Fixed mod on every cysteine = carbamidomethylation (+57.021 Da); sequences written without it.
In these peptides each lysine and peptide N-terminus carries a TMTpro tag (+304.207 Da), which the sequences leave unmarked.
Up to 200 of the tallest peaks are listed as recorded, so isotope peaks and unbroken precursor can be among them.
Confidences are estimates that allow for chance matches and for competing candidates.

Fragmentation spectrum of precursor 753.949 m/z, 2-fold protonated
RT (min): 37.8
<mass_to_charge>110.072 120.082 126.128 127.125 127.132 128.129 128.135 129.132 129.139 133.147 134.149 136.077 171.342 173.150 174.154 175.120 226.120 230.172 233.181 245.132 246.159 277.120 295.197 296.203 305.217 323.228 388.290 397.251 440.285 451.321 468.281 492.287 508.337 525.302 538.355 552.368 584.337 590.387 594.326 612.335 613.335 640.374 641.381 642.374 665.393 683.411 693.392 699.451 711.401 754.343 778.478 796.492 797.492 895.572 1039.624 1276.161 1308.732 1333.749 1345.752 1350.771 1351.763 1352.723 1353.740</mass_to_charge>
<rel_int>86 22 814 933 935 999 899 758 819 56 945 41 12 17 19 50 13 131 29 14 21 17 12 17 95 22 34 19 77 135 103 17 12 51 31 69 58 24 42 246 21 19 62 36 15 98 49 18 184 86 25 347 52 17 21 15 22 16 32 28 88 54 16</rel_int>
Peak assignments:
- 451.321: y1 +K
- 552.368: y2 +T
- 699.451: y3 +F
- 796.492: y4 +P
- 895.572: y5 +V
- 1039.624: y7 +GS
- 468.281: b1 +Y
- 525.302: b2 +G
- 612.335: b3 +S
- 711.401: b4 +V
- 778.478: y4-H2O
- 594.326: b3-H2O
- 693.392: b4-H2O
- 440.285: a1
- 584.337: a3
- 683.411: a4
- 245.132: internal PF
- 120.082: immonium F
- 136.077: immonium Y
- 305.217: intact tag
- 126.128: tag reporter
- 127.125: tag reporter
- 127.132: tag reporter
- 128.129: tag reporter
- 128.135: tag reporter
- 129.132: tag reporter
- 129.139: tag reporter
- 133.147: tag reporter
- 134.149: tag reporter
- 613.335: b3 iso1
- 797.492: y4 iso1
Candidate: YGSVPFTK, probability 99%
Intensity explained: 89%
Backbone bonds with an ion: 7 of 7
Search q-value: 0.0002
Stretches of unproven order: none

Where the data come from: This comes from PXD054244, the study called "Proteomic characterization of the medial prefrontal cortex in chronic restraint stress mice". Sampled organism(s): Mus musculus. The protein sample was treated with trypsin for digestion. What were the spectra measured on? Orbitrap Fusion Lumos.